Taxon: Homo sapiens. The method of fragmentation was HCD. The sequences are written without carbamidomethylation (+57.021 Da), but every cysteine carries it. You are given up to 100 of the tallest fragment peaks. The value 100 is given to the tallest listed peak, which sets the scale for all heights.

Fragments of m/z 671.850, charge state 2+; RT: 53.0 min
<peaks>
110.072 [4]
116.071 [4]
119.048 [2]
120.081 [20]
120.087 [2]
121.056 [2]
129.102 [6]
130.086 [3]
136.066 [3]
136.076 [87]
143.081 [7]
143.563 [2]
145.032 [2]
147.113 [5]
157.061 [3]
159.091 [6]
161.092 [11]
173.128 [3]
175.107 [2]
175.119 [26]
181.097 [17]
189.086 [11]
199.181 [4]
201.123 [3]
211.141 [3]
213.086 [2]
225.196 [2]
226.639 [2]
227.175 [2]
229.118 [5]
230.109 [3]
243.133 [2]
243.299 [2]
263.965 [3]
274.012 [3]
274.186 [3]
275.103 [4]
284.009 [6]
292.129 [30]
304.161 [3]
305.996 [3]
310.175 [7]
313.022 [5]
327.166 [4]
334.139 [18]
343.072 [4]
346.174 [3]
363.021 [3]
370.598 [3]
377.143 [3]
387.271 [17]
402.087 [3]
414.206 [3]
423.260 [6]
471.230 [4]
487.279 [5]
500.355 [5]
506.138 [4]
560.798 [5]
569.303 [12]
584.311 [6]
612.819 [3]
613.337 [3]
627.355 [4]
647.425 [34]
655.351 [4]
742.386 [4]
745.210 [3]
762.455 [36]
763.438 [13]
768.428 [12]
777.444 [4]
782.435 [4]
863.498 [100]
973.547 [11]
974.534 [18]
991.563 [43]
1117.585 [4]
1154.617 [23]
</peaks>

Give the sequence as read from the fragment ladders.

At charge 2+, a precursor m/z of 671.850 gives a neutral mass of 1341.685 Da.

y ions read from the C-terminal end; the starting point is water plus a proton (19.018):
y1 175.119: +156.101 = R
y2 274.186: +99.067 = V
y3 387.271: +113.085 = L/I
y4 500.355: +113.084 = L/I
y5 647.425: +147.070 = F
y6 762.455: +115.030 = D
y7 863.498: +101.043 = T
y8 991.563: +128.065 = Q
y9 1154.617: +163.054 = Y
Remainder from the last y ion to MH+: 188.08 = a gap consistent with G + M, or S + T

Partial sequence: [188.08]YQTDFLLVR. Read L as L or I.

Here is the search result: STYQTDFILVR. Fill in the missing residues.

- ST: calculated 188.080, observed 188.08
Calculated mass 1341.693 Da; observed 1341.685 Da.

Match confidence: 90%
Fragment annotation: 120.081: Imm-F | 136.076: Imm-Y | 161.092: a2 | 175.119: y1 | 189.086: b2 | 199.181: int. IL-28 | 227.175: int. IL | 274.186: y2 | 292.129: int. YQ | 334.139: b3-18 | 387.271: y3 | 487.279: y8-18^2 | 500.355: y4 | 569.303: y9-17^2 | 647.425: y5 | 762.455: y6 | 863.498: y7 | 973.547: y8-18 | 974.534: y8-17 | 991.563: y8 | 1154.617: y9